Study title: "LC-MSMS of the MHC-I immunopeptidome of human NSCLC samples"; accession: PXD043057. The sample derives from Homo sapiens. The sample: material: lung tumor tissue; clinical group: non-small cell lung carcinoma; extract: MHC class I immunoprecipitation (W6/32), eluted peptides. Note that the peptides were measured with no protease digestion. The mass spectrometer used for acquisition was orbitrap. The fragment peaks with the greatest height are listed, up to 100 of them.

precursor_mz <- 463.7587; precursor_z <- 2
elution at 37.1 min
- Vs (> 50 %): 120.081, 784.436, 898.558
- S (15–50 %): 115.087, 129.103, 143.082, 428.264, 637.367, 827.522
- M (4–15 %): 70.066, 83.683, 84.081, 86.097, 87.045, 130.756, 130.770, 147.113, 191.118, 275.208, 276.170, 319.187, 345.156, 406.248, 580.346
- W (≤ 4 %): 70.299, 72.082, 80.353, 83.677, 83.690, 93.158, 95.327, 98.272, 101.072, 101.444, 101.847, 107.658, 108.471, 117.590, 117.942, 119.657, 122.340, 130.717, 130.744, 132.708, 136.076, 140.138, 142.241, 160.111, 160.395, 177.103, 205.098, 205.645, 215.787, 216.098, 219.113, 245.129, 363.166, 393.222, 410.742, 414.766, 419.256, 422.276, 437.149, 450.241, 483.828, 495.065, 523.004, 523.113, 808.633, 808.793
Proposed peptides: {"AAFGGTFKK": "99%"}
Modified residues: none
Formula: C44H67N11O11
Theoretical neutral mass: 925.5022 Da
Error: +0.7 ppm
Matched intensity: 60%
Backbone bonds with an ion: 6 of 8
From protein: Phospholipid transfer protein (PLTP, P55058)
Protein positions: 155-163
Organism: Homo sapiens
Order not fixed by the main ion series: G5-T6
Labelled peaks: 784.436 = y7; 120.081 = imm. F; 637.367 = y6; 115.087 = a2; 143.082 = b2; 129.103 = y1-H2O; 580.346 = y5; 147.113 = y1; 84.081 = imm. K-NH3; 191.118 = int. AF-CO; 275.208 = y2; 319.187 = y6++; 276.170 = int. FK; 205.098 = int. FG; 219.113 = int. AF; 177.103 = int. FG-CO; 422.276 = y3; 363.166 = int. FGGT; 216.098 = int. GGT